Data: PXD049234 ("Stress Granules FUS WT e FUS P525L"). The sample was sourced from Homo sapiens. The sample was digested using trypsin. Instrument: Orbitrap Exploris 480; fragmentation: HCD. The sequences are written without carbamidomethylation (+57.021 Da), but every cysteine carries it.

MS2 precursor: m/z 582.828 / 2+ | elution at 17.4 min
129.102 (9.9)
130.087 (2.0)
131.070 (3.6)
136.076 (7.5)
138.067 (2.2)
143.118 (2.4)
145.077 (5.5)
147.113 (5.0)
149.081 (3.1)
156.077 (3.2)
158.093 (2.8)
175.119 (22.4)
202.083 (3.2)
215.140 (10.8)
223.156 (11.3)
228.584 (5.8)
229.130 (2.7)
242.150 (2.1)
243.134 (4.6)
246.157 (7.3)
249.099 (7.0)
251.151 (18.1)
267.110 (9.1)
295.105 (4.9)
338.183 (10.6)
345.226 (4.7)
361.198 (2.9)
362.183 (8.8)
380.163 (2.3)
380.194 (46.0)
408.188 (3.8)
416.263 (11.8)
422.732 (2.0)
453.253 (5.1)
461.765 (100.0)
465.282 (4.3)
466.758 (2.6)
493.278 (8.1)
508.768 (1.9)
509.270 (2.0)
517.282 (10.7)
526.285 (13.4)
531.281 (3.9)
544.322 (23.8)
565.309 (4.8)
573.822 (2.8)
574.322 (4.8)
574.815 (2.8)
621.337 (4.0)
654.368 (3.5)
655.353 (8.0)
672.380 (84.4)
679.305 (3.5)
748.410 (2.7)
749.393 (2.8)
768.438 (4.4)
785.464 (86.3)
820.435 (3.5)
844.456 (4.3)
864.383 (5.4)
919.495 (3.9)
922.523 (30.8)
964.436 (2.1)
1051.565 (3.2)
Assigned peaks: 158.093 y1-NH3; 175.119 y1; 215.140 a2; 223.156 internal-HL-CO; 229.130 y2-NH3; 242.150 internal-LQ; 243.134 b2; 246.157 y2; 249.099 internal-EH-H2O; 251.151 internal-HL; 267.110 internal-EH; 345.226 y3; 362.183 b3-H2O; 380.194 b3; 416.263 y4; 453.253 y8-NH3^2; 461.765 y8^2; 465.282 a4; 493.278 b4; 517.282 y9-H2O^2; 526.285 y9^2; 544.322 y5; 573.822 precursor-H2O^2; 621.337 b5; 655.353 y6-NH3; 672.380 y6; 749.393 b6; 768.438 y7-NH3; 785.464 y7; 820.435 b7; 919.495 b8; 922.523 y8; 1051.565 y9
ID: LEHLQQAVAR
P(correct): 99%
Also possible: none found
Modified residues: none | Calculated monoisotopic mass: 1163.6411 Da | Explained intensity: 82% | Backbone bonds with an ion: 9 of 9 | From protein: Centrosome-associated protein CEP250 (CEP250, Q9BV73) | Residues: 2272-2281 | Observed mass: 1163.641 Da | Residues the ladder does not order: none